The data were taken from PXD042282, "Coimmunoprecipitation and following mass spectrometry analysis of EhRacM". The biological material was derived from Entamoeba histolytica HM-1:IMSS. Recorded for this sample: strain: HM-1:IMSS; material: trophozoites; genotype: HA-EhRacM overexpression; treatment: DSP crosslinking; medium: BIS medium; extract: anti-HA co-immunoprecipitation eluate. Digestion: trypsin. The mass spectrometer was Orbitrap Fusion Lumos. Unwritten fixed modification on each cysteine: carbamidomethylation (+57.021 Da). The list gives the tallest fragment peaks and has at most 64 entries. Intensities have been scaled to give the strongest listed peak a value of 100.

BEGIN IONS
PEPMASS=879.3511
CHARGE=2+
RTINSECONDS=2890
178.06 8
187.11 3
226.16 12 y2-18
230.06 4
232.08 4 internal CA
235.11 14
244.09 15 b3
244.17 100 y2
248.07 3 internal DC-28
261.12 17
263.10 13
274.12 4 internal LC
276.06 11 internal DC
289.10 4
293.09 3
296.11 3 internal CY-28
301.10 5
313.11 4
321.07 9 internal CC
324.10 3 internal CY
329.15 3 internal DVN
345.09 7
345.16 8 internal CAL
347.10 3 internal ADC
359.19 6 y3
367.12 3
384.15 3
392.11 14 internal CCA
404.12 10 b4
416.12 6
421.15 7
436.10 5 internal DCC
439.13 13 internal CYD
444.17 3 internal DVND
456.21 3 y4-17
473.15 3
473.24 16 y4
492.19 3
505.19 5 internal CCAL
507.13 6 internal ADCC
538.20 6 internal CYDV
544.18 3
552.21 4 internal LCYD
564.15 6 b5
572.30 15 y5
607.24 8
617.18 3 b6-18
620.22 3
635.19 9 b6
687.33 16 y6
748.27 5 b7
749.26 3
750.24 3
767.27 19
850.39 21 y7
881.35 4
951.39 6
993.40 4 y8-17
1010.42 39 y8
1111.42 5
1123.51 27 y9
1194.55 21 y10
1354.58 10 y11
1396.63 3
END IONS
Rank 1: GADCCALCYDVNDPK [99%]
Backbone bonds with an ion: 11 of 14
Species: Entamoeba histolytica